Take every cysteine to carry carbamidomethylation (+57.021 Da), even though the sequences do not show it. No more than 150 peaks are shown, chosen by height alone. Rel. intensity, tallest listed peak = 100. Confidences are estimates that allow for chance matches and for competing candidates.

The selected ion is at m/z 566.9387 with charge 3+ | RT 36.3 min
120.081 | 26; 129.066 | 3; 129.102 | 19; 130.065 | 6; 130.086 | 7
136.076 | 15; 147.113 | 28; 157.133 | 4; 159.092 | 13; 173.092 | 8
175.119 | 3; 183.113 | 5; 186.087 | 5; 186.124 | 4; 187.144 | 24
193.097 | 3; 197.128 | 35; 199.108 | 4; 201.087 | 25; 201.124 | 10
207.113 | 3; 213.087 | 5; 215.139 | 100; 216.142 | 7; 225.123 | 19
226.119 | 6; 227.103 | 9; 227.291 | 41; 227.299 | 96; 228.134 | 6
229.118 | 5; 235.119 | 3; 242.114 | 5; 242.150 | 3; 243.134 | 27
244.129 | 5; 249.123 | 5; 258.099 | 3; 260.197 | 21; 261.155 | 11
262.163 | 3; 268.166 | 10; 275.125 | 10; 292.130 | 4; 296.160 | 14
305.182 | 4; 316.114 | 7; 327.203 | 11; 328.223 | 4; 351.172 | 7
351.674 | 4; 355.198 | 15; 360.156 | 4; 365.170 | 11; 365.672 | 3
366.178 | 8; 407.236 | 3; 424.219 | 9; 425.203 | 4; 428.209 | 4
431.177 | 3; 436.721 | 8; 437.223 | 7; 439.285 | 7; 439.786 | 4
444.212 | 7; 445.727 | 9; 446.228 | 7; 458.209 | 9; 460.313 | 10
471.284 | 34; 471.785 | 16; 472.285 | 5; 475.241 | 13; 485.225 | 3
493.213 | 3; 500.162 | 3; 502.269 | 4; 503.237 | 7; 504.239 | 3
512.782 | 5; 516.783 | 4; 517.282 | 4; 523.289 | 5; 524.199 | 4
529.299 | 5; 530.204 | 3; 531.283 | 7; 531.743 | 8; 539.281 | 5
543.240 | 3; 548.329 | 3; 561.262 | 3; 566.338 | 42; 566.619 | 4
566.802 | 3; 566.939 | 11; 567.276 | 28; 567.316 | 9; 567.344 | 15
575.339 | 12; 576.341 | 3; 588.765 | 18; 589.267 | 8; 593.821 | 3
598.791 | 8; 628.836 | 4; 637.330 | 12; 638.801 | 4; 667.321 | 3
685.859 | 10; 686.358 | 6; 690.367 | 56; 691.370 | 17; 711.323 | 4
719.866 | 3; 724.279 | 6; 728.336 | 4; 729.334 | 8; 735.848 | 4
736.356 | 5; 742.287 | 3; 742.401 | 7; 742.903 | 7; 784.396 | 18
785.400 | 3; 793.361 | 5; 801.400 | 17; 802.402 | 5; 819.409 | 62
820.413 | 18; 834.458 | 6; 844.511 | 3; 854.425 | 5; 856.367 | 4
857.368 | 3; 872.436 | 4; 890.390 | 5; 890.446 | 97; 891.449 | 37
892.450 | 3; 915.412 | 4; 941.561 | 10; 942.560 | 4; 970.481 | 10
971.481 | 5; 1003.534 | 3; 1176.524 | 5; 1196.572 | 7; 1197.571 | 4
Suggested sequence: LDHHPEWFNVYNK
ID confidence: almost certain, 99%
Mods: none
Molecular formula: C80H107N21O21
Bonds covered: 11 of 12
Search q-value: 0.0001
Source protein: Pterin-4-alpha-carbinolamine dehydratase (PCBD1, P61457)
Position in protein: 60-72
Annotation: y1 = 147.113; y2 = 261.155; y3 = 424.219; y4 = 523.289; y5 = 637.330; y6 = 784.396; y7 = 970.481; y9 = 1196.572; y9++ = 598.791; y10++ = 667.321; y11++ = 735.848; y12++ = 793.361; b2 = 229.118; b3 = 366.178; b4 = 503.237; b6 = 729.334; b6++ = 365.170; b7 = 915.412; b7++ = 458.209; b8++ = 531.743; b9 = 1176.524; b9++ = 588.765; y1-H2O = 129.102; y1-NH3 = 130.086; y2-NH3 = 244.129; b4-H2O = 485.225; b6-H2O = 711.323; a2 = 201.124; a4 = 475.241; precursor-NH3+++ = 561.262; precursor+++ = 566.939; Imm-F = 120.081; Imm-Y = 136.076; Imm-W = 159.092; b6++ iso1 = 365.672; b4 iso1 = 504.239; b9++ iso1 = 589.267; y11++ iso1 = 736.356; y6 iso1 = 785.400; y7 iso1 = 971.481; y9 iso1 = 1197.571
Likely interfering peptide: ELAEDDSILK, charge 2, m/z 566.79; its peaks: b2 = 243.134; y2 = 260.197; y4 = 460.313; y5 = 575.339; y6 = 690.367; y7 = 819.409; y8 = 890.446; y9 = 1003.534

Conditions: Biological source: Homo sapiens. Peptides were produced with trypsin as the protease. Spectra were recorded on Orbitrap Exploris 480 using HCD fragmentation.